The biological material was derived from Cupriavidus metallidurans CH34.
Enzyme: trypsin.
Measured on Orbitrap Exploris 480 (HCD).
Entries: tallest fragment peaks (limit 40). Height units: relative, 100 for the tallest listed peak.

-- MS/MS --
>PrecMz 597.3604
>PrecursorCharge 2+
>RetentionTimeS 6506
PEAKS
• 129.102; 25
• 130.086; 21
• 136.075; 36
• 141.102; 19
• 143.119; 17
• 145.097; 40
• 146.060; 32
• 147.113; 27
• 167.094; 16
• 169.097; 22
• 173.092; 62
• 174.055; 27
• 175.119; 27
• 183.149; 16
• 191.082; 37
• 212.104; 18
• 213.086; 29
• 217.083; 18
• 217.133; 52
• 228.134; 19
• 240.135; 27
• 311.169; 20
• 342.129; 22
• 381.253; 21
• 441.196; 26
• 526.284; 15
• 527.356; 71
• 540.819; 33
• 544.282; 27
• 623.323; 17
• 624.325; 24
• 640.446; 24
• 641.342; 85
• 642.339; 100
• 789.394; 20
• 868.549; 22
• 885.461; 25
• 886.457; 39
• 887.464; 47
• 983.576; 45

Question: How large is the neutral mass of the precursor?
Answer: 1192.706 Da. Working: subtract the proton mass 1.00728 from the m/z, then multiply by 2.

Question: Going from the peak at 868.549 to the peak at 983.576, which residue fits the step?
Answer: The gap amounts to 115.027; the matching residue is aspartate (D) at residue mass 115.027.

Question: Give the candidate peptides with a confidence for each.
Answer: LPDEVLPGILK
Match confidence: confident

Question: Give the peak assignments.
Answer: 527.356 = y5, 983.576 = y9, 540.819 = y10^2+, 147.113 = y1, 441.196 = int(PDEV), 129.102 = y1-H2O, 342.129 = int(PDE), 868.549 = y8, 381.253 = int(LPGI), 130.086 = y1-NH3, 183.149 = a2

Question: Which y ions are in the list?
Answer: y1, y5, y8, y9 and y10.

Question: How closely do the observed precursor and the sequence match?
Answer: The computed m/z is 597.3606; the error is therefore -0.4 ppm.

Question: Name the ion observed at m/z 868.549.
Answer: mz=868.549; ion=y8; description=the last 8 residues (EVLPGILK), charge 1+